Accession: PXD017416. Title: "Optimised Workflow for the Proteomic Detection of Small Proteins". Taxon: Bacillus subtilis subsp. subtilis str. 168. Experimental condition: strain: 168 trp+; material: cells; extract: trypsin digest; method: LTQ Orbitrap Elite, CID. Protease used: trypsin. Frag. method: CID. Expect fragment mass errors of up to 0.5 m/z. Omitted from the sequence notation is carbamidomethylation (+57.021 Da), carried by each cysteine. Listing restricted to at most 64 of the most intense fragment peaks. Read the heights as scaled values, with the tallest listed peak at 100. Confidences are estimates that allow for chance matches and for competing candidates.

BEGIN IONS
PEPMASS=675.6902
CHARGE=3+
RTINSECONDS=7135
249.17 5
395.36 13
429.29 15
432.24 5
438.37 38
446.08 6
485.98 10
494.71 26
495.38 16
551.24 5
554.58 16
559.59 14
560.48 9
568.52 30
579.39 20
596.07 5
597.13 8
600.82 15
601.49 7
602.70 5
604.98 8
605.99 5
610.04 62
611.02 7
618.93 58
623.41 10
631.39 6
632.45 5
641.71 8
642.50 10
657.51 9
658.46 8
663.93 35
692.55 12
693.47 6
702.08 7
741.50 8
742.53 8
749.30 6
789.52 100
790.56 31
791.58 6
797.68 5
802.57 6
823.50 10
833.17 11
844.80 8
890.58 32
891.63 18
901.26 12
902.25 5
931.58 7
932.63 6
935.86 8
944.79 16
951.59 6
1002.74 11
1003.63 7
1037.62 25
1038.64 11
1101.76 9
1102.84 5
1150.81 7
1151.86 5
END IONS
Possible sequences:
1. HSLGIDHDLFTPIFAVSR (prob. 99%)
Mods: none
Monoisotopic mass: 2024.0480 Da
Error: +0.4 ppm
Intensity explained: 65%
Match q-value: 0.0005
Taxon: Bacillus subtilis
Neutral mass: 2024.049 Da
Specificity: one end was not made by the enzyme
Residues the ladder does not order: G4-D6, H7-D8, V16-R18
Ions assigned: y4 432.24, y5 579.39, y6 692.55, y7 789.52, y8 890.58, y9 1037.62, y10 1150.81, y12++ 702.08, y15++ 844.80, y16++ 901.26, y17++ 944.79, b6 623.41, b8++ 438.37, b9++ 494.71, b10++ 568.52, b11++ 618.93, b14++ 797.68, b15++ 833.17, b9-H2O++ 485.98, b10-H2O++ 559.59, b11-H2O++ 610.04, b4 or y7++ 395.36, y6 isotope 693.47, y7 isotope 790.56, y8 isotope 891.63, y9 isotope 1038.64, y10 isotope 1151.86